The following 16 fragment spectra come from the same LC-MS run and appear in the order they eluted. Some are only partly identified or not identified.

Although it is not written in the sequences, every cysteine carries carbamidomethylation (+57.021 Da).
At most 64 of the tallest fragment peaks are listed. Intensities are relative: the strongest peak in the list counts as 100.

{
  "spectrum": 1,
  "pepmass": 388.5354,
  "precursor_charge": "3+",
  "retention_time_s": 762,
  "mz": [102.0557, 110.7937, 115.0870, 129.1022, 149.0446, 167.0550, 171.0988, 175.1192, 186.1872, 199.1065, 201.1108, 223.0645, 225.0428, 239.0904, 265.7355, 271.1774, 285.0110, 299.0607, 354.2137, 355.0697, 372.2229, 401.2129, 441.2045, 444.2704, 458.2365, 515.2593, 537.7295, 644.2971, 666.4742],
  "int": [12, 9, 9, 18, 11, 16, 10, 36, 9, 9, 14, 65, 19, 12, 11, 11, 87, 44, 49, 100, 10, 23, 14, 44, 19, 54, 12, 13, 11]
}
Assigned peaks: y1+ (175.1192), y8++ (458.2365)
Proposed peptide: TFPIDNLGMR
How sure: 60%
Probably co-isolated: KAATM(+15.99)EGGPER, charge 3, m/z 388.19; its peaks: b3+ (271.1774), b4+ (372.2229), y3+ (401.2129), y5+ (515.2593), y6+ (644.2971)

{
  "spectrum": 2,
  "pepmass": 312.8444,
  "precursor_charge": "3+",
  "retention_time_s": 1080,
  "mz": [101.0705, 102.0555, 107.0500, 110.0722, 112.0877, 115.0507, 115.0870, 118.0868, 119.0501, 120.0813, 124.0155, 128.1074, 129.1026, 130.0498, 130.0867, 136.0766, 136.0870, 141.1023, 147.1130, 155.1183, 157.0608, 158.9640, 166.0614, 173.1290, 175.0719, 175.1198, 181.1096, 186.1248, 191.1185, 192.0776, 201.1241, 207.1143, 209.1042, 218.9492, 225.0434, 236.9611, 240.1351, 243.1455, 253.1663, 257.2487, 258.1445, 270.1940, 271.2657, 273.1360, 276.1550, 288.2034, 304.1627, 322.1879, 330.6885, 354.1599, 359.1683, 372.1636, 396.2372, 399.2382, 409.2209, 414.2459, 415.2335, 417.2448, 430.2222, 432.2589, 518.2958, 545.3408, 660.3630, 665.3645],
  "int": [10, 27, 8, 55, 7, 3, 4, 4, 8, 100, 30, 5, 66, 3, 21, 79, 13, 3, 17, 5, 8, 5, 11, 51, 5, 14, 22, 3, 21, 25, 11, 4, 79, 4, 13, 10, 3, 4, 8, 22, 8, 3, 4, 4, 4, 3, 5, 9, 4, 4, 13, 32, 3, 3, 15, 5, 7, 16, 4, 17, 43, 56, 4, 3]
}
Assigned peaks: y1+ (147.1130), y2+ (276.1550), y5+ (518.2958), y6+ (665.3645), b2+ (201.1241), y1-H2O+ (129.1026), y1-NH3+ (130.0867), y2-H2O+ (258.1445), a2+ (173.1290), int. GGK (243.1455), imm(E) (102.0555), imm(F) (120.0813)
Proposed peptide: TVAFGGKEK
How sure: 75%

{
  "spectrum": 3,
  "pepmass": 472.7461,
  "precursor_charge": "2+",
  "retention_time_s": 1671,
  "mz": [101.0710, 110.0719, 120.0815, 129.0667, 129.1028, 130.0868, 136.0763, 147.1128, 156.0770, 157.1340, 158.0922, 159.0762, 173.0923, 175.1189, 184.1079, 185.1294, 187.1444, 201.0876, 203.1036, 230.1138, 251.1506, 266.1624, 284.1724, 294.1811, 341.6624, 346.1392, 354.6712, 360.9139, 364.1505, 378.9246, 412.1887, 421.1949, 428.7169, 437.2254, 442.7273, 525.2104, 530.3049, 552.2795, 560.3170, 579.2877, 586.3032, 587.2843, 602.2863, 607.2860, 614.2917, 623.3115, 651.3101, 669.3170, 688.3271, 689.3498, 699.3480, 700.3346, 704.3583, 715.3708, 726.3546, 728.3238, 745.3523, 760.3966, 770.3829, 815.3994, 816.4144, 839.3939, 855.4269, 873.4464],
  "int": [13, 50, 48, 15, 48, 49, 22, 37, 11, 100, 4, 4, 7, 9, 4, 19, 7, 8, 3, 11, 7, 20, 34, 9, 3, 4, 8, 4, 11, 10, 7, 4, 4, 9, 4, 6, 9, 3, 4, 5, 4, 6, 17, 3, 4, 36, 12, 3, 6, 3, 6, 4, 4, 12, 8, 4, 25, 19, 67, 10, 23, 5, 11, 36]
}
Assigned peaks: -
Proposed peptide: no confident match

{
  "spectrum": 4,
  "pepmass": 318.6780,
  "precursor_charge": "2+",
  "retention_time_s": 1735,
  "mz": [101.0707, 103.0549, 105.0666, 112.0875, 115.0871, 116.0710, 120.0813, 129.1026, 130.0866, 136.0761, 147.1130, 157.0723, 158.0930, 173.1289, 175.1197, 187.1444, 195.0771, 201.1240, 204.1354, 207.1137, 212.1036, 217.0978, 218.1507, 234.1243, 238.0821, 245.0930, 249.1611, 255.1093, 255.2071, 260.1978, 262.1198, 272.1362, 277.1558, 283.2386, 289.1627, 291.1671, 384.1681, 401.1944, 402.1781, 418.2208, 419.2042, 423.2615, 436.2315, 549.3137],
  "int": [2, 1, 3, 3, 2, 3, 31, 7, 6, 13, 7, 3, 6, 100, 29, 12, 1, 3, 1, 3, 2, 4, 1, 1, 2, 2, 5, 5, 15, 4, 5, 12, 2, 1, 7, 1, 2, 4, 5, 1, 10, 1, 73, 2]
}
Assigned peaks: -
Proposed peptide: none found

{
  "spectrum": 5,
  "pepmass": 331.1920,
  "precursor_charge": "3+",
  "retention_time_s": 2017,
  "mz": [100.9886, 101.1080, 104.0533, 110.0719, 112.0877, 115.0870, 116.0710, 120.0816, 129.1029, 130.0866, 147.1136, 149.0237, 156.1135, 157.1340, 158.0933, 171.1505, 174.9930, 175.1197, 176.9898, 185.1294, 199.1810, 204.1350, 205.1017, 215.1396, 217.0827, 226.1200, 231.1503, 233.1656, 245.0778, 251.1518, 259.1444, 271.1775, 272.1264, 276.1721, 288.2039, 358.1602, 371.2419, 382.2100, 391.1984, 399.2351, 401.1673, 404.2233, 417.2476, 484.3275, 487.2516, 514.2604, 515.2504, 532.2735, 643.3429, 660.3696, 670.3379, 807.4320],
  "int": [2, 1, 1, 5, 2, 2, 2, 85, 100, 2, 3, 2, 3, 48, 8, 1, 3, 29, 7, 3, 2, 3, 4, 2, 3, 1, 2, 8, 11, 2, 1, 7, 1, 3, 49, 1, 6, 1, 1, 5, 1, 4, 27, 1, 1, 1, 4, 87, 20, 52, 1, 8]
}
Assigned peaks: y1+ (175.1197), y2+ (288.2039), y3+ (417.2476), y4+ (532.2735), y1-NH3+ (158.0933), y2-NH3+ (271.1775), y3-H2O+ (399.2351), y4-H2O+ (514.2604), y4-NH3+ (515.2504), a1+ (101.1080), int. IA-CO (157.1340), int. IA (185.1294), int. DE-CO (217.0827), int. DE (245.0778), int. DEI (358.1602), imm(R-NH3) (112.0877), imm(F) (120.0816)
Proposed peptide: KIAFDEIR
How sure: 90%
Modified residues: none | Error: +4.4 ppm | Matched intensity: 58% | Bond coverage: 4 of 7 | Order not fixed by the main ion series: K1-F4

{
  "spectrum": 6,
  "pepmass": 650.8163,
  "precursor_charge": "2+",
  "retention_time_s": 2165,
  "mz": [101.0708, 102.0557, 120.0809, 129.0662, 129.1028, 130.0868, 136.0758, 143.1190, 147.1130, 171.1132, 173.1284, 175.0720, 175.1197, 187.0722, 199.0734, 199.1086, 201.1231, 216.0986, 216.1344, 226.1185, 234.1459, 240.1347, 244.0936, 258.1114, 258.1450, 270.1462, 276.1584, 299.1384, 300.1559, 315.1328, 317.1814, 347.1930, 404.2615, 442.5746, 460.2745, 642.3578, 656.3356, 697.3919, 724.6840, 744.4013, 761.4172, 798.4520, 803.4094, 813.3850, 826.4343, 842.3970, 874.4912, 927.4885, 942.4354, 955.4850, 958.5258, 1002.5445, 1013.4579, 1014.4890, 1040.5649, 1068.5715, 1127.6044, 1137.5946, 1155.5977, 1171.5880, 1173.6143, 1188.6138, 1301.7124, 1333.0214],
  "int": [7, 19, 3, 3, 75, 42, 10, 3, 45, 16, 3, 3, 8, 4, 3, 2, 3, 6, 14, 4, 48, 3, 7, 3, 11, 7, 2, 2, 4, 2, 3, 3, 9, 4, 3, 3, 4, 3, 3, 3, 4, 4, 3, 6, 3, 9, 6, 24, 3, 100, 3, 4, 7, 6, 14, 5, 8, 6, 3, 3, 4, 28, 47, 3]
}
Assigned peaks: y1+ (175.1197), y3+ (404.2615), y6+ (813.3850), y7+ (942.4354), y8+ (1013.4579), b2+ (175.0720), b3-H2O+ (270.1462), imm(E) (102.0557), imm(Y) (136.0758)
Proposed peptide: SSLAEYMDKTR
How sure: 60%
Probably co-isolated: LGEQIREEISK, charge 2, m/z 651.36; its peaks: y1+ (147.1130), b2+ (171.1132), y2+ (234.1459), b3+ (300.1559), y6+ (761.4172), b8+ (955.4850), b9+ (1068.5715), b10+ (1155.5977)

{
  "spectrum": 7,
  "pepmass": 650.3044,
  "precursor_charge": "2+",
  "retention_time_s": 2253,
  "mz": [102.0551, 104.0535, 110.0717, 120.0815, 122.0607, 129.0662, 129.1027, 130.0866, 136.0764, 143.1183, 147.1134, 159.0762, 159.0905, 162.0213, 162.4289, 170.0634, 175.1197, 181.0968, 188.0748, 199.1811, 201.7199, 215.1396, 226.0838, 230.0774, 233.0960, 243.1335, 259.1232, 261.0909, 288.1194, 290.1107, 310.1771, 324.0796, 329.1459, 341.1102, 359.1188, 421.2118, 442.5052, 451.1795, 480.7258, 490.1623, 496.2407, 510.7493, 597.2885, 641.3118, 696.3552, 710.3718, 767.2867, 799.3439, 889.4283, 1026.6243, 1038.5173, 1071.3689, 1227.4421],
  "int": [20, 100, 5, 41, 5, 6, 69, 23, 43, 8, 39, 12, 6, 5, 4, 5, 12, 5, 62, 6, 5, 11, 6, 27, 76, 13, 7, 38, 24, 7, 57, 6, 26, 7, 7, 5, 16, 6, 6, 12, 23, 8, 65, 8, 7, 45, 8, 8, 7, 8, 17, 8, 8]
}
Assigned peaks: -
Proposed peptide: no peptide assigned
Several fragments fit a peptide of similar m/z: MENDVITGEYK, charge 2, m/z 649.81; its peaks: y1+ (147.1134), b2+ (261.0909), y2+ (310.1771), b4+ (490.1623), y4+ (496.2407), y5+ (597.2885), y6+ (710.3718), y9+ (1038.5173)

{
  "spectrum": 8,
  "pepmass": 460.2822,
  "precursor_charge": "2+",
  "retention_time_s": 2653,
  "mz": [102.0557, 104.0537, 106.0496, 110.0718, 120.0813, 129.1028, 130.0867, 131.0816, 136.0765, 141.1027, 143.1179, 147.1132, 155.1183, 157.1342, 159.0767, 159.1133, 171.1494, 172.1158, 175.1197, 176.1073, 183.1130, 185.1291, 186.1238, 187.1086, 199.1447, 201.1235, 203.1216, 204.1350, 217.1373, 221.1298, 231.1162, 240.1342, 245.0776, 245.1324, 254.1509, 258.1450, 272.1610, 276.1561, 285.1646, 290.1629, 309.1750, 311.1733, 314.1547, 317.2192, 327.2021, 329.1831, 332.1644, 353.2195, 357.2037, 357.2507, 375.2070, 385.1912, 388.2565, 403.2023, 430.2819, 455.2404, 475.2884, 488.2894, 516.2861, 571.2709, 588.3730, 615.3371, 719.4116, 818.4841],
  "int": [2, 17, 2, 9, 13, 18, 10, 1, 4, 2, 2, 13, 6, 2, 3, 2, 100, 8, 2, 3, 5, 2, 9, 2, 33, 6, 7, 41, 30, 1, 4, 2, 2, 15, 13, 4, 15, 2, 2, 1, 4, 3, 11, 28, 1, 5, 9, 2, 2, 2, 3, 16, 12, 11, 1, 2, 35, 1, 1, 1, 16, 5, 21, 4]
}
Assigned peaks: -
Proposed peptide: no reliable match

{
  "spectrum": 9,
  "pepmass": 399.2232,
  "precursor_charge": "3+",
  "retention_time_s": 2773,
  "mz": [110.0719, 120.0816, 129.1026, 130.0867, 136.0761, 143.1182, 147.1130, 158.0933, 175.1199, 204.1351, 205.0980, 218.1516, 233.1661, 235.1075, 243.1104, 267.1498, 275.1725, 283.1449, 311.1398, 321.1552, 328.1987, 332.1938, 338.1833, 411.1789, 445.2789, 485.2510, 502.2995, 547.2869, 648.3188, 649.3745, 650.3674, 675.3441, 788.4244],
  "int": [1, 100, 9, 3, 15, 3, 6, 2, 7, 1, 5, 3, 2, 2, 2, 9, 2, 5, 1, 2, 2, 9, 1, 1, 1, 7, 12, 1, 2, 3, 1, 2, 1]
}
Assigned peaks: y1+ (175.1199), y4+ (547.2869), y5+ (675.3441), y6+ (788.4244), b5+ (649.3745), y1-NH3+ (158.0933), a2+ (233.1661), imm(F) (120.0816)
Proposed peptide: LFFLQEKDR
How sure: 45%
Probably co-isolated: FFGIGGAK, charge 2, m/z 398.72; its peaks: y1+ (147.1130), y2+ (218.1516), y3+ (275.1725), y4+ (332.1938), y5+ (445.2789), y6+ (502.2995)

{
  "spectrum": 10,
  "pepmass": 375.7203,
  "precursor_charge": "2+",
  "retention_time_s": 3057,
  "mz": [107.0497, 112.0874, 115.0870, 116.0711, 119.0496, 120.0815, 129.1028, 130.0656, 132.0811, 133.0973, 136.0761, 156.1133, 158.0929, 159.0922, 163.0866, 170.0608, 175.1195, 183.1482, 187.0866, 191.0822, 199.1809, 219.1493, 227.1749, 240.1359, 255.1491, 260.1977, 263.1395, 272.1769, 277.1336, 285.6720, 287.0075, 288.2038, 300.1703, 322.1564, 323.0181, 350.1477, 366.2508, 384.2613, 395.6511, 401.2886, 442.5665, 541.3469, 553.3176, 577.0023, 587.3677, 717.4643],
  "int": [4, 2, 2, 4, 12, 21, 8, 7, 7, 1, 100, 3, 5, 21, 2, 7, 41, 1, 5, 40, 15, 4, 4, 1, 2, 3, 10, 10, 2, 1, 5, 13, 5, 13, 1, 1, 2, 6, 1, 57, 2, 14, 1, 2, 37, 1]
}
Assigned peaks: -
Proposed peptide: not identified

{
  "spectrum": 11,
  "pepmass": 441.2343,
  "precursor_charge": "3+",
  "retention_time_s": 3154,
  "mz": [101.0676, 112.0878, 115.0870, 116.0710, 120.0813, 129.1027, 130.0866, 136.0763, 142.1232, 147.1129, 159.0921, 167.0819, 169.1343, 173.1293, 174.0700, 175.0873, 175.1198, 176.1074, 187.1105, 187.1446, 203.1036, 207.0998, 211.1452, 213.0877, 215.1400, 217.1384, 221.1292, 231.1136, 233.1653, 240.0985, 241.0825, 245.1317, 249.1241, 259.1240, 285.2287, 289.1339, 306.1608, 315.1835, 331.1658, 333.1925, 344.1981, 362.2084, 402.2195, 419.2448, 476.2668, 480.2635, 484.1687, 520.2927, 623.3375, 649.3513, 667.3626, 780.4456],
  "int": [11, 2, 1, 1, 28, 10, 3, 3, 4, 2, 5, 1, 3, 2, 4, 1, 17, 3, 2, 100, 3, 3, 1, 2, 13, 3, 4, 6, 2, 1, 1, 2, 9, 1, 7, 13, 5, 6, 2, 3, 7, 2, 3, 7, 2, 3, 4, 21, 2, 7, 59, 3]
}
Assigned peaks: -
Proposed peptide: not identified
Several fragments fit a peptide of similar m/z: TLFTIMR, charge 2, m/z 441.25; its peaks: y1+ (175.1198), b2+ (215.1400), y2+ (306.1608), b3+ (362.2084), y3+ (419.2448), y4+ (520.2927), y5+ (667.3626), y6+ (780.4456)

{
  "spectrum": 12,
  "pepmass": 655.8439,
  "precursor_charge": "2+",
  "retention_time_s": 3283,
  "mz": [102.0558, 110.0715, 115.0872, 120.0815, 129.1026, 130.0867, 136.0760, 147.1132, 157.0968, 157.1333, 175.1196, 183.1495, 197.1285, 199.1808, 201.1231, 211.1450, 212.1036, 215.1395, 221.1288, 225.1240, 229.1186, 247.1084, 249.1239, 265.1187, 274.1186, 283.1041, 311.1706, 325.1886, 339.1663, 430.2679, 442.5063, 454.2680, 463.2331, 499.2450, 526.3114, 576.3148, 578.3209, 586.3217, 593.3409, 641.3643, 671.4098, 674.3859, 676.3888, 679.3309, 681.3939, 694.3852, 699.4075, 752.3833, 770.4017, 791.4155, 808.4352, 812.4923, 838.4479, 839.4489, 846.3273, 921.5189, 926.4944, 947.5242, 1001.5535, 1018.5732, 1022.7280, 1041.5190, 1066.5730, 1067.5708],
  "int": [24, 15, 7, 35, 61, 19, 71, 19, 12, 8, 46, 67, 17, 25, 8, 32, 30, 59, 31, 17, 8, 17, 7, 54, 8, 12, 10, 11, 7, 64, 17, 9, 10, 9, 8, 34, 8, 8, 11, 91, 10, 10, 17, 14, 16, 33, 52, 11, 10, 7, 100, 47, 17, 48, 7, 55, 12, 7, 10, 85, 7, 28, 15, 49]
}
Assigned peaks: y1+ (175.1196), y5+ (593.3409), y6+ (694.3852), y7+ (808.4352), y8+ (921.5189), y9+ (1018.5732), y5-NH3+ (576.3148), y7-NH3+ (791.4155), y9-NH3+ (1001.5535), a1+ (102.0558), a2+ (265.1187), int. PLN (325.1886), imm(F) (120.0815), imm(Y) (136.0760)
Proposed peptide: EYPLNTSFALR
How sure: 95%
Modified residues: none | Error: +5.0 ppm | Matched intensity: 34% | Bond coverage: 6 of 10 | Order not fixed by the main ion series: E1-Y2, S7-L10
Probably co-isolated: KAGIESIIIDGVEPNPSVK, charge 3, m/z 656.04; its peaks: y1+ (147.1132), y4+ (430.2679), b6+ (586.3217), y6+ (641.3643), b7+ (699.4075), b8+ (812.4923), y9+ (926.4944), y10+ (1041.5190)

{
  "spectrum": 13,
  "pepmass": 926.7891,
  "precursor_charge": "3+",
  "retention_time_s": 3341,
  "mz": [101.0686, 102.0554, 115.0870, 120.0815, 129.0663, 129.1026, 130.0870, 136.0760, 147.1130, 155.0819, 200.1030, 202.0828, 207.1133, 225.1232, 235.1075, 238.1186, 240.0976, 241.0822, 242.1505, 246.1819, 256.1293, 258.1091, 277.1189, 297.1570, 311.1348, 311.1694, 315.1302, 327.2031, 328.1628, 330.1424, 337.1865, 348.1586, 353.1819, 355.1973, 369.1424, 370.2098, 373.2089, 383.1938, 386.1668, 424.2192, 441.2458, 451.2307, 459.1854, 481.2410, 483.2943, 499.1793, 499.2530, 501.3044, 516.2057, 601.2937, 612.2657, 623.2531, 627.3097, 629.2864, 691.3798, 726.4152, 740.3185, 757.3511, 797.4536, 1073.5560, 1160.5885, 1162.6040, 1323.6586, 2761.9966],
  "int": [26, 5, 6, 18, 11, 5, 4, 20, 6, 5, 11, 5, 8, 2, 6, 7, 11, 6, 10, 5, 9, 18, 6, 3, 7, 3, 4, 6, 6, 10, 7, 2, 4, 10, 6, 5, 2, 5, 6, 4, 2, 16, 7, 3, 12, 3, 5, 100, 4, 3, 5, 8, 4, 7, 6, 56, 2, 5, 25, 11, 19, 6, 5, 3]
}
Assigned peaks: -
Proposed peptide: none found
Several fragments fit a peptide of similar m/z: NSQEGIQAQLQEQYSFEAPQPGTVK, charge 3, m/z 926.45; its peaks: y1+ (147.1130), b2+ (202.0828), y2+ (246.1819), b3+ (330.1424), b4+ (459.1854), y5+ (501.3044), b5+ (516.2057), b6+ (629.2864), y7+ (726.4152), b7+ (757.3511), y8+ (797.4536), y10+ (1073.5560), y11+ (1160.5885), y12+ (1323.6586)

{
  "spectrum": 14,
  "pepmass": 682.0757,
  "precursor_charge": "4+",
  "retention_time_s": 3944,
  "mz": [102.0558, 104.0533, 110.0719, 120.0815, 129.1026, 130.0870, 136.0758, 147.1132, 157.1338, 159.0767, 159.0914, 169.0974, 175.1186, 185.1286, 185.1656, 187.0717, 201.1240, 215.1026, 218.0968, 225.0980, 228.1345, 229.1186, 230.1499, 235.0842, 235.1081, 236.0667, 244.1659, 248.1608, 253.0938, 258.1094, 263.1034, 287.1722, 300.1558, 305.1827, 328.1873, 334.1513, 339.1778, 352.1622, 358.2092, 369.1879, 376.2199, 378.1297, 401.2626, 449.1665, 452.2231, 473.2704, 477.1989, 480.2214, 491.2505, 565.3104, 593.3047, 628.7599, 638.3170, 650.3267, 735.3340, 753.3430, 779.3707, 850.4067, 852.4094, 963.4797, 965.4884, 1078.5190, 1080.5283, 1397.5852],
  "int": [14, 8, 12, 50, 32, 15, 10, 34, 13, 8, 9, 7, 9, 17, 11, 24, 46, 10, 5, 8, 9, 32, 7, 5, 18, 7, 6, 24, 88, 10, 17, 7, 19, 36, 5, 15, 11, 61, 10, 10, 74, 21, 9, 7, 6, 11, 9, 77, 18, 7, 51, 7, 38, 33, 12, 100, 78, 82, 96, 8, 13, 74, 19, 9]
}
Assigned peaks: -
Proposed peptide: no peptide assigned
Several fragments fit a peptide of similar m/z: DHVQLGEALDIVDFDAGTK, charge 3, m/z 681.68; its peaks: y1+ (147.1132), y2+ (248.1608), b2+ (253.0938), y3+ (305.1827), b3+ (352.1622), y4+ (376.2199), b4+ (480.2214), b5+ (593.3047), y6+ (638.3170), b6+ (650.3267), y7+ (753.3430), b7+ (779.3707), b8+ (850.4067), y8+ (852.4094), y9+ (965.4884), b10+ (1078.5190)

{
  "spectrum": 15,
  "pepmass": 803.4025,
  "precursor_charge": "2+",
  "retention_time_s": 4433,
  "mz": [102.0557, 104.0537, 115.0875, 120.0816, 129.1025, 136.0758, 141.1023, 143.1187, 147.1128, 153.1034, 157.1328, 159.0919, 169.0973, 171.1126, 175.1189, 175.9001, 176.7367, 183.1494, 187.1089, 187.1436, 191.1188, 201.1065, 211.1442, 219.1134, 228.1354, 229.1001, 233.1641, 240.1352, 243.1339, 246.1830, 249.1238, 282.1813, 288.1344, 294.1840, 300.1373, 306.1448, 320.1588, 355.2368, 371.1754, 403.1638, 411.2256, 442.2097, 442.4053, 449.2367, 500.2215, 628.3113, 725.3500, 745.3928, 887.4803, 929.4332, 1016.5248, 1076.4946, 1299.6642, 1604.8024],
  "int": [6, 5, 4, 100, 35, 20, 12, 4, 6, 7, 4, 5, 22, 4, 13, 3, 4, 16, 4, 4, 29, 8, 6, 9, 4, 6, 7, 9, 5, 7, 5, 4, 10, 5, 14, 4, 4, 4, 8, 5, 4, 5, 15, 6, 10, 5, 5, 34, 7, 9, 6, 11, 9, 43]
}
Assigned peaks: y1+ (147.1128), y5+ (449.2367), y7+ (725.3500), y9+ (929.4332), y10+ (1076.4946), b2+ (219.1134), b3+ (320.1588), y1-H2O+ (129.1025), y2-NH3+ (187.1089), a2+ (191.1188), imm(E) (102.0557), imm(F) (120.0816)
Proposed peptide: AFTPLFGFEFGSTGK
How sure: 85%
Modified residues: none | Error: +1.8 ppm | Matched intensity: 37% | Bond coverage: 7 of 14 | Order not fixed by the main ion series: A1-F2, P4-L5, G7-F8, E9-F10, G11-G14

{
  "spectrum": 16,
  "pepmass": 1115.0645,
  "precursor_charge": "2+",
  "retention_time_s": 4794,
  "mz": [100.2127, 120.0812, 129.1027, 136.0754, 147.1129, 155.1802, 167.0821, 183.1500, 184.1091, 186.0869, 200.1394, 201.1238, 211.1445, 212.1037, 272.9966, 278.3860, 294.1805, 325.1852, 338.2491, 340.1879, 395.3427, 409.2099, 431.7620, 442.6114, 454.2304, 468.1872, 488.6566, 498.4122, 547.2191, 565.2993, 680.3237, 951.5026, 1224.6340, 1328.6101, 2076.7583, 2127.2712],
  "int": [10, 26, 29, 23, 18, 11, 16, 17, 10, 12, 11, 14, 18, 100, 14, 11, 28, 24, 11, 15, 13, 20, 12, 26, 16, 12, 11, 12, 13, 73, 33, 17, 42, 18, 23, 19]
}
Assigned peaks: y1+ (147.1129), y2+ (294.1805), y3+ (409.2099), y5+ (565.2993), y6+ (680.3237), y11+ (1224.6340), y1-H2O+ (129.1027), int. PNL (325.1852), int. PNLE (454.2304), imm(F) (120.0812), imm(Y) (136.0754)
Proposed peptide: YSTPNLESLGLFNIDGVDFK
How sure: 90%
Modified residues: none | Error: +6.4 ppm | Matched intensity: 43% | Bond coverage: 6 of 19 | Order not fixed by the main ion series: Y1-L9, G10-I14, G16-V17

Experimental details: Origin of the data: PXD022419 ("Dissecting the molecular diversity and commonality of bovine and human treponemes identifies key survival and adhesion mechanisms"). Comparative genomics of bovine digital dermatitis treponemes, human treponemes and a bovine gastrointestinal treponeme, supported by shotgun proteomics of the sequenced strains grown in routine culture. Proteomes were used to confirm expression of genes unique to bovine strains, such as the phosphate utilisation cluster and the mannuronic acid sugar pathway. Sample details: material: cell pellet. Protease: trypsin. For these measurements the instrument was Q Exactive.